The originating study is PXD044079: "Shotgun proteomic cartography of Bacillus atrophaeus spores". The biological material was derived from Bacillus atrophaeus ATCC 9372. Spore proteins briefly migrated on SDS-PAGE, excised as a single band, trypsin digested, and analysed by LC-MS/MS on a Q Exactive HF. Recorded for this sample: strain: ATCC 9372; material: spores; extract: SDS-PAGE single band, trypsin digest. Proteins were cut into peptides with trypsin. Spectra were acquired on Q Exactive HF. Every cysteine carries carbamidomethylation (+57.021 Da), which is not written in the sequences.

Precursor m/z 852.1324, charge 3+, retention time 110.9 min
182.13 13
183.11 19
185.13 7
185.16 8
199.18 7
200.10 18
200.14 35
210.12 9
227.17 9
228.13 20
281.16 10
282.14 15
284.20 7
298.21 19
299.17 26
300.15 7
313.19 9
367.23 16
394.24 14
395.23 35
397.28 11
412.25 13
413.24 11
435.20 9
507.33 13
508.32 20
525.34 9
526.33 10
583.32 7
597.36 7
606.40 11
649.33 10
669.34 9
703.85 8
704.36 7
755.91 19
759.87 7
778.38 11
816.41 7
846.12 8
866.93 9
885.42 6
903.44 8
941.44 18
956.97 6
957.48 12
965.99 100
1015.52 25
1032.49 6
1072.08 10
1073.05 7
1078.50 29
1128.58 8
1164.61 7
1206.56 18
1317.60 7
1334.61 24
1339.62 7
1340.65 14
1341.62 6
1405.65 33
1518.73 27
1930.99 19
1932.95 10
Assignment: QVALLVPTTILAQQHYETIMER
Assignment confidence: firm, 99%
Mods: none
Elemental formula: C114H188N30O34S
Calculated monoisotopic mass: 2553.3625 Da
Share of listed intensity explained: 75%
Backbone bonds with an ion: 16 of 21
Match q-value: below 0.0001
Source protein: Transcription-repair-coupling factor (mfd, A0ABN3ZH94)
Organism: Bacillus atrophaeus
Observed mass: 2553.375 Da
Labelled peaks: 185.13 int. AL; 199.18 int. LL-CO; 200.10 int. AQ; 200.14 a2; 210.12 b2-H2O; 227.17 int. LL; 228.13 b2; 281.16 b3-H2O; 282.14 b3-NH3; 284.20 int. VAL; 298.21 int. ALL; 299.17 b3; 300.15 int. PTT; 313.19 int. LAQ; 394.24 b4-H2O; 395.23 b4-NH3; 397.28 int. VALL; 412.25 b4; 413.24 int. PTTI; 435.20 y3; 507.33 b5-H2O; 508.32 b5-NH3; 525.34 b5; 597.36 int. PTTILA; 606.40 b6-H2O; 649.33 y5; 759.87 y12^2+; 778.38 y6; 816.41 y13^2+; 846.12 parent-H2O^3+; 866.93 y14^2+; 941.44 y7; 957.48 y16-NH3^2+; 965.99 y16^2+; 1015.52 y17^2+; 1078.50 y8; 1206.56 y9; 1317.60 y10-NH3; 1334.61 y10; 1405.65 y11; 1518.73 y12